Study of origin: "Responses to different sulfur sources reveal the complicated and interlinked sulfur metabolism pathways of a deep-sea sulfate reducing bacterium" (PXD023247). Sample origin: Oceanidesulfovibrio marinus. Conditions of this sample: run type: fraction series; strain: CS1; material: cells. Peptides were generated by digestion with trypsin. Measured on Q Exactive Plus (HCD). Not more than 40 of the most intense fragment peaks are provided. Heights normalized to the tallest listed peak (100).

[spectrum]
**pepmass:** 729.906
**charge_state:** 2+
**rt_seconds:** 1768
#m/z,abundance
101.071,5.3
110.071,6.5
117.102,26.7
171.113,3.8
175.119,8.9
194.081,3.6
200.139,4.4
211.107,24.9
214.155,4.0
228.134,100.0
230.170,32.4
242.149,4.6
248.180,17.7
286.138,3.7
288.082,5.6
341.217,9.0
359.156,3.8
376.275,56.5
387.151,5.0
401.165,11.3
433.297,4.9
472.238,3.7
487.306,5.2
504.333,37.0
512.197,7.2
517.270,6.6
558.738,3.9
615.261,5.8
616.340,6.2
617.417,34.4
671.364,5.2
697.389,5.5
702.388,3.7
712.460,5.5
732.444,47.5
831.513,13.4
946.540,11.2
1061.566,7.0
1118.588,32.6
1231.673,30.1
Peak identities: y1 +K(+229.16) 376.275 | y2 +Q 504.333 | y3 +L 617.417 | y4 +D 732.444 | y5 +V 831.513 | y6 +D 946.540 | y7 +D 1061.566 | y8 +G 1118.588 | y9 +L 1231.673 | y9²⁺ 616.340 | b2 +VQ 228.134 | b3 +L 341.217 | y2-NH3 487.306 | y10-H2O²⁺ 671.364 | b2-NH3 211.107 | a2 200.139 | LG internal 171.113 | QL-CO internal 214.155 | QL internal 242.149 | LGD internal 286.138 | GDD internal 288.082 | GDDV internal 387.151 | LGDD internal 401.165 | immonium Q 101.071 | cleaved tag 230.170
Candidate: VQLGDDVDLQK(+229.16) [high, 99%]
Calculated mass: 1457.7929 Da; Share of listed intensity explained: 81%; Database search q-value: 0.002; Measured neutral mass: 1457.797 Da